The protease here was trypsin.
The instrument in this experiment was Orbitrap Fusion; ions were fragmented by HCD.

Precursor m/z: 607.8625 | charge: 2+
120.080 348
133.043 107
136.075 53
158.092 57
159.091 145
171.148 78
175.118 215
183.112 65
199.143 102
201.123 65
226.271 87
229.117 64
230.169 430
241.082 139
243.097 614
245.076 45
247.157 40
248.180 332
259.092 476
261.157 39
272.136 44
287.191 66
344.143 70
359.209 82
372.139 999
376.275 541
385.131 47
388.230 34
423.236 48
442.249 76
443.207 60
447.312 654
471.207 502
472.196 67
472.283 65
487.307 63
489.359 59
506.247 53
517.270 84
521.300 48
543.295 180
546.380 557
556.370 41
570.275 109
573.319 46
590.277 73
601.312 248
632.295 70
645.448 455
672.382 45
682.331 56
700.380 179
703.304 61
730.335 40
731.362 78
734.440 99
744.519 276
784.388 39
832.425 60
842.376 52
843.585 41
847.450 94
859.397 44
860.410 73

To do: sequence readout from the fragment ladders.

Precursor at m/z 607.8625 and 2+, hence neutral mass 1213.710 Da.

y ladder as read from the C-terminus, with water plus a proton (19.018) as the base:
y1 376.275: +357.257 = K(+229.16)
y2 447.312: +71.037 = A
y3 546.380: +99.068 = V
y4 645.448: +99.068 = V
y5 744.519: +99.071 = V
y6 843.585: +99.066 = V
End of the y ladder to MH+: 371.13 = a gap that this step does not resolve

b ions, from the N-terminus, starting at a proton (1.007):
b2 243.097: +242.090 = perhaps N + Q (order unknown)
b3 372.139: +129.042 = E
b4 471.207: +99.068 = V
b5 570.275: +99.068 = V

Putting the steps together: [gap 242.090]EVVVVAK(tmt). This is not a full sequence.

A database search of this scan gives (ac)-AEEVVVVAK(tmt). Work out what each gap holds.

242.090: (ac)-AE, 242.090 by calculation
The whole peptide comes to 1213.712 Da, against 1213.710 measured.

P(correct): 0.99
Ions assigned:
b(3) 372.14
y(2) 447.31
b(2) 243.10
y(3) 546.38
y(1) 376.28
b(4) 471.21
int(EE) 259.09
y(4) 645.45
whole tag 230.17
y(5) 744.52
int(EE-H2O) 241.08
b(5) 570.28
int(VV) 199.14
int(VV-CO) 171.15
a(3) 344.14
int(EV-CO) 201.12
int(EV) 229.12
y(6) 843.59